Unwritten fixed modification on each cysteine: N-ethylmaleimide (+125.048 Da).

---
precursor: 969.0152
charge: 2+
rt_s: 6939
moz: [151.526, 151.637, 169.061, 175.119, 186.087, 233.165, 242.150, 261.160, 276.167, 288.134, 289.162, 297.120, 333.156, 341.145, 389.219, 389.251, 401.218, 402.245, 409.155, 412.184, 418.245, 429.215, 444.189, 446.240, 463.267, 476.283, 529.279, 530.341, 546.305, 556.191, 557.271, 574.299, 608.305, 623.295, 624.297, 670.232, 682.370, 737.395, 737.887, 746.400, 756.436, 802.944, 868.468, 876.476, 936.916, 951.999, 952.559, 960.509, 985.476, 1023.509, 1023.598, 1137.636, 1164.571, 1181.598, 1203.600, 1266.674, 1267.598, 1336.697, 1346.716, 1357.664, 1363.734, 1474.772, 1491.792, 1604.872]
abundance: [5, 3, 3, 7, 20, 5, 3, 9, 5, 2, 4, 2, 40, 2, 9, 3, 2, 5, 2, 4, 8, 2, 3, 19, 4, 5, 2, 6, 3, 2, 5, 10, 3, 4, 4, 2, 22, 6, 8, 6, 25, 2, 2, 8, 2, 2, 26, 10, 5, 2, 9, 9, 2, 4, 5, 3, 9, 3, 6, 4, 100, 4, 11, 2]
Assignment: GQFLQPENAPVPEKLNR (99%)
Mods: none
Formula: C86H137N25O26
Precursor mass error: -0.4 ppm
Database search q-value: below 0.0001
From protein: Acetyl-CoA carboxylase, isoform A (Acc, A1Z784)
Protein positions: 971-987
Species: Drosophila melanogaster
Neutral mass: 1936.016 Da
Order not shown by the fragments: G1-Q2, P10-V11, P12-E13
What each peak is:
175.119  y1
289.162  y2
402.245  y3
530.341  y4
756.436  y6
952.559  y8
1023.598  y9
1137.636  y10
1266.674  y11
1363.734  y12
682.370  y12^2+
1491.792  y13
746.400  y13^2+
1604.872  y14
802.944  y14^2+
876.476  y15^2+
186.087  b2
333.156  b3
446.240  b4
574.299  b5
985.476  b9
1181.598  b11
1346.716  y12-NH3
1474.772  y13-NH3
737.395  y13-H2O^2+
737.887  y13-NH3^2+
169.061  b2-NH3
429.215  b4-NH3
557.271  b5-NH3
1164.571  b11-NH3
418.245  a4
546.305  a5
960.509  prec-NH3^2+
233.165  int FL-CO
242.150  int LQ
261.160  int FL
341.145  int PEN
389.219  int QFL
412.184  int PENA
608.305  int PENAPV

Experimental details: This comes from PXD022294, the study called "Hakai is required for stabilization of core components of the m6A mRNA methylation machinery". Sampled organism(s): Drosophila melanogaster. Recorded for this sample: strain: S2R+; material: cells; genotype: control knockdown (lacZ dsRNA). The sample was digested using trypsin. Recorded with HCD fragmentation (instrument: Q Exactive Plus).